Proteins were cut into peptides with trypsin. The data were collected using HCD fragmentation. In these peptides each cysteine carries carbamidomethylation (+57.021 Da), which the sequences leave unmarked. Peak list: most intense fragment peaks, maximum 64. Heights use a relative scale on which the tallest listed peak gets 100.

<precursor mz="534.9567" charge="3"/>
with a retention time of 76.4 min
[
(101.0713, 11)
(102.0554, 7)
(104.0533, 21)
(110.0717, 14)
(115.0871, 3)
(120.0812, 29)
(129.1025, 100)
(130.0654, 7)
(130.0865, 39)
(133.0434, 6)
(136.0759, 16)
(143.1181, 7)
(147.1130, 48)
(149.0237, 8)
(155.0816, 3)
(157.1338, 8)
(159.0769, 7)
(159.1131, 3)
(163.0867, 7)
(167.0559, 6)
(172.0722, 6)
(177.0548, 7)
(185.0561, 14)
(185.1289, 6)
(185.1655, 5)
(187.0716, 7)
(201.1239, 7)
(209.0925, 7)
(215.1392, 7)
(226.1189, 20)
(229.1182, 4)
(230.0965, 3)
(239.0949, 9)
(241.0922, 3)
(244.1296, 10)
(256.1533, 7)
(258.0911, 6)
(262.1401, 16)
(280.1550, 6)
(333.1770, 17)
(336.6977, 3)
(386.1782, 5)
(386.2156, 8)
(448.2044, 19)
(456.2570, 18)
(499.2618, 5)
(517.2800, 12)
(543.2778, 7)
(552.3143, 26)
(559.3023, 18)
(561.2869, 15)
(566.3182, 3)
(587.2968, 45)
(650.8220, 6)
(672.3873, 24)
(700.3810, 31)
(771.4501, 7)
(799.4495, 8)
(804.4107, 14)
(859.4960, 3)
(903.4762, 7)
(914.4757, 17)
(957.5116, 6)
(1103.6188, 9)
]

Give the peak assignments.
y1 +K (147.1130) | y2 +D (262.1401) | y3 +A (333.1770) | y4 +D (448.2044) | y5 +I (561.2869) | y7 +DK (804.4107) | y8 +V (903.4762) | b4 (456.2570) | b5 +M (587.2968) | b6 +I (700.3810) | b7 +V (799.4495) | b8 +D (914.4757) | y1-H2O (129.1025) | y1-NH3 (130.0865) | y2-H2O (244.1296) | y5-H2O (543.2778) | a1 (102.0554) | a5 (559.3023) | a6 (672.3873) | a7 (771.4501) | internal DA-CO (159.0769) | internal DA (187.0716) | internal ID-CO (201.1239) | internal ID (229.1182) | imm(M) (104.0533)

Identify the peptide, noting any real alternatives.
ERLGMIVDKIDADK (confidence 0.99)